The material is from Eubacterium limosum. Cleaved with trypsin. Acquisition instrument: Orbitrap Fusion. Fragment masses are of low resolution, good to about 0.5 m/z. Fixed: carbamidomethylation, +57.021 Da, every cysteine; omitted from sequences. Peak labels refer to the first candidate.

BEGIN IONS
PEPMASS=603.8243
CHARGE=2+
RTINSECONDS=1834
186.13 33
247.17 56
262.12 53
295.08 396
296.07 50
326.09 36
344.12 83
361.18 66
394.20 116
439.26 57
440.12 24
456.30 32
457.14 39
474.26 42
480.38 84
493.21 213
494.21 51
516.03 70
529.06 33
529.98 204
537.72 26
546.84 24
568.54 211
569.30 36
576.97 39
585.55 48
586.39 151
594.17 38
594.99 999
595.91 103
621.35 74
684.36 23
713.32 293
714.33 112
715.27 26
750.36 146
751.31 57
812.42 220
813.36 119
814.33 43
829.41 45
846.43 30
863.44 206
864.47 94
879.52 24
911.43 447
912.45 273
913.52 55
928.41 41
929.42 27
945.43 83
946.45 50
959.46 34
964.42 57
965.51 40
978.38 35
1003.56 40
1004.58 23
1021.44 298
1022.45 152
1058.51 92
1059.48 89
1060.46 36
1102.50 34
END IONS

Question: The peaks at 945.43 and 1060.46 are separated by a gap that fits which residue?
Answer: For a gap of 115.03, the match is aspartate (D), with residue mass 115.03.

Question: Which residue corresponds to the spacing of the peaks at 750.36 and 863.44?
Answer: The two peaks differ by 113.08; this matches leucine or isoleucine (L/I), residue mass 113.08.

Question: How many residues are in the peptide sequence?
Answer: Number of residues: 11.

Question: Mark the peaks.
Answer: 186.13 [b2] | 262.12 [y2] | 326.09 [b4-H2O] | 344.12 [b4] | 361.18 [y3] | 439.26 [b5-H2O] | 456.30 [y4-H2O] | 474.26 [y4] | 546.84 [y10++] | 586.39 [b6] | 594.99 [p-H2O++] | 621.35 [y5] | 750.36 [y6] | 751.31 [y6 isotope] | 829.41 [b8-NH3] | 863.44 [y7] | 864.47 [y7 isotope] | 928.41 [b9-NH3] | 929.42 [b9-NH3 isotope] | 945.43 [b9] | 964.42 [y8] | 965.51 [y8 isotope] | 1003.56 [y9-H2O] | 1021.44 [y9] | 1022.45 [y9 isotope] | 1060.46 [b10]

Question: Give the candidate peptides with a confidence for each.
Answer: NAGTIEFLVDK (0.99)

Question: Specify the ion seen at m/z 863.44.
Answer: The identity of the m/z 863.44 peak is y7: the last 7 residues (IEFLVDK), charge 1+.

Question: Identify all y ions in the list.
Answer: y2, y3, y4, y5, y6, y7, y8, y9 and y10.